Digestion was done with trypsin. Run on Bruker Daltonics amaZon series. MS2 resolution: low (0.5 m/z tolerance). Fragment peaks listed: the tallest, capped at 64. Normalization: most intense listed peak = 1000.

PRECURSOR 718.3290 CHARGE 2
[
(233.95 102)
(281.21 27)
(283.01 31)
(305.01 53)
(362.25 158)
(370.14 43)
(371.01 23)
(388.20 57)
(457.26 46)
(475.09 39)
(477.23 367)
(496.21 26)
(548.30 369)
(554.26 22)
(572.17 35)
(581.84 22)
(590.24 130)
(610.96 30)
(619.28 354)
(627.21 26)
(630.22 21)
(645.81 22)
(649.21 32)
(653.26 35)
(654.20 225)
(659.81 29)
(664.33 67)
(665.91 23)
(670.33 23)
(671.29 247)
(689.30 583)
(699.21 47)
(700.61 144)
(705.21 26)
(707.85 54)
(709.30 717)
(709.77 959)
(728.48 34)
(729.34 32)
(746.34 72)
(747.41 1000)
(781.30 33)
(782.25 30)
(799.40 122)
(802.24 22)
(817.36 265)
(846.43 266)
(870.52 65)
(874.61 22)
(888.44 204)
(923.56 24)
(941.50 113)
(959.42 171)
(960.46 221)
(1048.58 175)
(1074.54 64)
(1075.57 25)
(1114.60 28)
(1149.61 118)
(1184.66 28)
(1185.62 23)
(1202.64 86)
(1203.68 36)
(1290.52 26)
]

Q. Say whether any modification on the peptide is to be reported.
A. Nope.

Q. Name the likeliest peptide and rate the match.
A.
1) GASATSDVGAAADGASK (almost certain, 99%)

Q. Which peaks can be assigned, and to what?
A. 362.25 y4; 370.14 b5-H2O; 388.20 b5; 457.26 b6-H2O; 475.09 b6; 477.23 y5; 548.30 y6; 572.17 b7-H2O; 590.24 b7; 610.96 y14^2; 619.28 y7; 654.20 y15^2; 671.29 b8-H2O; 689.30 b8; 709.77 p-H2O^2; 746.34 b9; 747.41 y9; 799.40 b10-H2O; 817.36 b10; 846.43 y10; 870.52 b11-H2O; 888.44 b11; 941.50 b12-H2O; 959.42 b12; 1048.58 y12; 1074.54 b13; 1075.57 b13 M+1; 1149.61 y13; 1184.66 b15-H2O; 1185.62 b15-H2O M+1; 1202.64 b15 or y14-H2O; 1290.52 y15-NH3

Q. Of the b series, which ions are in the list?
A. b5, b6, b7, b8, b9, b10, b11, b12 and b13.

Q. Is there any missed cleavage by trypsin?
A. It has none.

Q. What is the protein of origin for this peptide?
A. Putative selenocysteine protein (dsmv_0869, S7T7D4), residues 7 to 23.

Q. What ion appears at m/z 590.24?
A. mz=590.24; ion=b7; description=the first 7 residues (GASATSD), charge 1+